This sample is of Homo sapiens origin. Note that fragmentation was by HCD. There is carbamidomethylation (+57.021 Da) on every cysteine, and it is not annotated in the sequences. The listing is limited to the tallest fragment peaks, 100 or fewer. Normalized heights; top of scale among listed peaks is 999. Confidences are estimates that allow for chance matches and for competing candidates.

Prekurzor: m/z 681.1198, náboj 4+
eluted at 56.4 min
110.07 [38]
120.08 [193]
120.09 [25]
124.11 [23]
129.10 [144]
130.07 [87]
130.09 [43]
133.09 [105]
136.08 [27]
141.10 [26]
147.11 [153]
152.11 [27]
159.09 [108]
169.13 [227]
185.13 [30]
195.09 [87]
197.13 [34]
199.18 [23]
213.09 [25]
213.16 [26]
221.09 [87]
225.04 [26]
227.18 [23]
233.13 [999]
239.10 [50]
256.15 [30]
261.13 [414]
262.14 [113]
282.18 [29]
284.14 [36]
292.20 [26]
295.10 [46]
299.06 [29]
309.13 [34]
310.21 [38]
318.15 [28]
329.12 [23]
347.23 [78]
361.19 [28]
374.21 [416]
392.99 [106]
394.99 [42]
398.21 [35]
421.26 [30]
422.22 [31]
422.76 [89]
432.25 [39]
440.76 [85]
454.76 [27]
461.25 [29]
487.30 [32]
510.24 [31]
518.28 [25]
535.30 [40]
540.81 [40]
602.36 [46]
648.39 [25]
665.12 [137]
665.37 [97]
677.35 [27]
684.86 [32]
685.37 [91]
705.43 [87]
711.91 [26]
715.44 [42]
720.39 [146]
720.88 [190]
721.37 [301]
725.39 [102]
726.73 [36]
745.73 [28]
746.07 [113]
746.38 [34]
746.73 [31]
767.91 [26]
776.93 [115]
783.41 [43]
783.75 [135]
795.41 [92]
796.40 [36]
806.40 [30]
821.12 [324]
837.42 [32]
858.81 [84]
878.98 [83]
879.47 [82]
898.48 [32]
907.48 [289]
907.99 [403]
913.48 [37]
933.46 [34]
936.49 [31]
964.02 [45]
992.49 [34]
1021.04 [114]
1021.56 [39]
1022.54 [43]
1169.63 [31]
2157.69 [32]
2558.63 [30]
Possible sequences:
* M[Oxidation]ILLGHNLGGFLAAAYSLKYPSRVN, probability 0.99
Precursor error: +1.1 ppm; Share of listed intensity explained: 55%; Backbone bonds with an ion: 13 of 24; Source protein: 1-acylglycerol-3-phosphate O-acyltransferase ABHD5 (ABHD5, Q8WTS1); Organism: Homo sapiens; Measured neutral mass: 2720.450 Da; Order taken from the database: A14-N25
Interpreted peaks: immonium H 110.07, immonium F 120.08, immonium Y 136.08, LA internal 185.13, GH internal 195.09, b2-CH4SO 197.13, IL-CO internal 199.18, IL internal 227.18, a2 233.13, b2 261.13, GHN internal 309.13, b3-CH4SO 310.21, b3 374.21, b7++ 398.21, LLGH internal 421.26, LGHN internal 422.22, b8++ 454.76, b4 487.30, precursor-CH4SO++++ 665.12, precursor-CH4SO++++ iso1 665.37, y12++ 684.86, y13++ 720.39, y20+++ 726.73, y21+++ 745.73, y14-H2O++ 767.91, y14++ 776.93, y22+++ 783.41, b7 795.41, y23+++ 821.12, y24+++ 858.81, y16++ 878.98, y17-H2O++ 898.48, y17++ 907.48, y17++ iso1 907.99, y18++ 964.02, y19++ 1021.04, b10 1022.54, b11 1169.63